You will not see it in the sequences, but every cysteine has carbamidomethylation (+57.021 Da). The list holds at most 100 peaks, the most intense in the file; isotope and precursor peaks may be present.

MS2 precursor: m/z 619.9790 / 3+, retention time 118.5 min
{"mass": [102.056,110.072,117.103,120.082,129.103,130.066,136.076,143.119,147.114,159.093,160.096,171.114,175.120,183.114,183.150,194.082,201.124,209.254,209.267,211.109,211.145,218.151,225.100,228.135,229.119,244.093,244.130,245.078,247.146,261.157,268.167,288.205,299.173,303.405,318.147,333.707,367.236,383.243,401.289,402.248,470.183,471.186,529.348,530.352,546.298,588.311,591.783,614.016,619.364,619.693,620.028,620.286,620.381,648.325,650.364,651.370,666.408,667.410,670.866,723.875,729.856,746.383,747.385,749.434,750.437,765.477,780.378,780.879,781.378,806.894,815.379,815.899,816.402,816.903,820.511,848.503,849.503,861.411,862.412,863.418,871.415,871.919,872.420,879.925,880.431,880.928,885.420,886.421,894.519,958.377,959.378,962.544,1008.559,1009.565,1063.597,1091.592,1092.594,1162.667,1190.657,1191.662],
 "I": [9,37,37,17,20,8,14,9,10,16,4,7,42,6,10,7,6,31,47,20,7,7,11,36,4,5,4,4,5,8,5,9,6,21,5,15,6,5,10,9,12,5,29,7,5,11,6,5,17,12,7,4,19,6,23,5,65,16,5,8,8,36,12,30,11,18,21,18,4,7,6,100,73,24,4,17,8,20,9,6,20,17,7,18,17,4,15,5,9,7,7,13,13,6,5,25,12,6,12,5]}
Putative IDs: unassigned
Measured neutral mass: 1856.915 Da

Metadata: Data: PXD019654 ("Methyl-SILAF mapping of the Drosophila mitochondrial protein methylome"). The sample is from Drosophila melanogaster. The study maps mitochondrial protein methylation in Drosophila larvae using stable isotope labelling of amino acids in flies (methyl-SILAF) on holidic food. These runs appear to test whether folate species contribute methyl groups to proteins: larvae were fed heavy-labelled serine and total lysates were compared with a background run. The proteins had been digested by trypsin. Spectra were acquired by HCD fragmentation.